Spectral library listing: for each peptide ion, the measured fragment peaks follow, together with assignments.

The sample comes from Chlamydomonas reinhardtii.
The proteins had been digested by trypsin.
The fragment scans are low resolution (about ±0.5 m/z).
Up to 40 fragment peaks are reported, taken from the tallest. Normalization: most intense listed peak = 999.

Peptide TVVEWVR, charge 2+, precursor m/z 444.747
173.14; 321 "a2"
174.13; 25
175.09; 13
199.29; 11
201.07; 351 "b2"
202.11; 41
227.22; 13
229.10; 49
255.17; 15
274.26; 16 "y2"
300.15; 69 "b3"
301.15; 10
331.04; 58
344.86; 99 "y5++"
429.27; 49 "b4"
432.22; 28
435.89; 34 "prec-H2O++"
460.27; 65 "y3"
461.23; 23 "y3 13C"
515.70; 58
516.32; 27
516.99; 13
551.38; 332
552.36; 35
589.34; 147 "y4"
590.33; 52 "y4 13C"
660.34; 16
661.38; 27
688.43; 999 "y5"
689.38; 412 "y5 13C"
714.51; 11
Posterior probability: 99%